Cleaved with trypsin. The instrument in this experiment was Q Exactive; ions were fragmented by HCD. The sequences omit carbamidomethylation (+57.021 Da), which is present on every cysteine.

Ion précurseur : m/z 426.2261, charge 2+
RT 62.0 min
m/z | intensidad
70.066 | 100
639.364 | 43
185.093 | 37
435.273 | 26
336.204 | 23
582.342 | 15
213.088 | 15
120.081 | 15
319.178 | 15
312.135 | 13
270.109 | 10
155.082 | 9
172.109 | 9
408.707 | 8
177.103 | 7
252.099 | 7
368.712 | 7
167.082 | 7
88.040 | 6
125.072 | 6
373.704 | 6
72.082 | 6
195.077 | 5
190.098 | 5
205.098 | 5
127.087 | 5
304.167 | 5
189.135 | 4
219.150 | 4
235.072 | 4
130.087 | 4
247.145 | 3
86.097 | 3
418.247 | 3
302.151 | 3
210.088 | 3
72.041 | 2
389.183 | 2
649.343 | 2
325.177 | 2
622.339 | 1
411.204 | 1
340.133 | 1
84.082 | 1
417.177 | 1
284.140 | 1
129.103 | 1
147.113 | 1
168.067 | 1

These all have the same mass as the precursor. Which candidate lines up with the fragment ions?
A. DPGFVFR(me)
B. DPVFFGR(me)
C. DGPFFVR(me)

A, sequence DPGFVFR(me).

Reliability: high, 90%
Identified fragments: 70.066 imm. P; 72.082 imm. V; 88.040 a1; 120.081 imm. F; 127.087 internal PG-CO; 155.082 internal PG; 172.109 y1-NH3; 177.103 internal GF-CO; 185.093 a2; 189.135 y1; 195.077 b2-H2O; 205.098 internal GF; 213.088 b2; 219.150 internal FV-CO; 247.145 internal FV; 252.099 b3-H2O; 270.109 b3; 302.151 internal PGF; 304.167 internal GFV; 319.178 y2-NH3; 336.204 y2; 368.712 y6++; 389.183 a4; 417.177 b4; 418.247 y3-NH3; 435.273 y3; 582.342 y4; 622.339 y5-NH3; 639.364 y5